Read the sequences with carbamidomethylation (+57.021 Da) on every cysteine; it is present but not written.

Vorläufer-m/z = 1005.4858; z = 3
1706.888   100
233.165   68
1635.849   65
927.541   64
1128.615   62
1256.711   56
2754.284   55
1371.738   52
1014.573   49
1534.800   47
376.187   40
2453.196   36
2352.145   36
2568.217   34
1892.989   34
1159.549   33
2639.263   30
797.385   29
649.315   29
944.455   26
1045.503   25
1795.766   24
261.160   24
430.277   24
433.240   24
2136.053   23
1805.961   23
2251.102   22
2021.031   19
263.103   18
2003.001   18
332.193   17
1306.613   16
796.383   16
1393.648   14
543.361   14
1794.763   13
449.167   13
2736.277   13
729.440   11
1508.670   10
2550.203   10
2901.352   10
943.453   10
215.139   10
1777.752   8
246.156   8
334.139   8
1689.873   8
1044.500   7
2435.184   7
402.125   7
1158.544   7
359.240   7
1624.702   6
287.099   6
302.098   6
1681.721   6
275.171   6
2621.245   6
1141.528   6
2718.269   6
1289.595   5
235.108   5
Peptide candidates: {"IFDADTTDDQSVATYDKNSPTWIALAR": "99%"}
Elemental formula: C132H200N34O47 | Precursor error: +1.7 ppm | Explained intensity: 73% | Bonds covered: 23 of 26 | Measured neutral mass: 3013.436 Da
Marked peaks: 1706.888 -> y15 | 233.165 -> a2 | 1635.849 -> y14 | 927.541 -> y8 | 1128.615 -> y10 | 1256.711 -> y11 | 2754.284 -> y25 | 1371.738 -> y12 | 1014.573 -> y9 | 1534.800 -> y13 | 376.187 -> b3 | 2453.196 -> y22 | 2352.145 -> y21 | 2568.217 -> y23 | 1892.989 -> y17 | 2639.263 -> y24 | 261.160 -> b2 | 430.277 -> y4 | 1805.961 -> y16 | 2251.102 -> y20 | 2021.031 -> y18 | 263.103 -> FD internal | 543.361 -> y5 | 449.167 -> FDAD internal | 2736.277 -> y25-18 | 729.440 -> y6 | 2550.203 -> y23-18 | 2901.352 -> y26 | 246.156 -> y2 | 334.139 -> FDA internal | 1689.873 -> y15-17 | 2435.184 -> y22-18 | 359.240 -> y3 | 302.098 -> DAD internal | 2621.245 -> y24-18 | 235.108 -> FD-28 internal

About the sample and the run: Species of origin: Schistosoma mansoni. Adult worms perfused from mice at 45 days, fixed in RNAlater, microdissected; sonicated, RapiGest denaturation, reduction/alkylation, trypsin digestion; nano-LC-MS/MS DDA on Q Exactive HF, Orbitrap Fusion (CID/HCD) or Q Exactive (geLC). Recorded for this sample: material: esophageal fragment; time: adult, 45 days after mouse infection. Proteolysis: trypsin.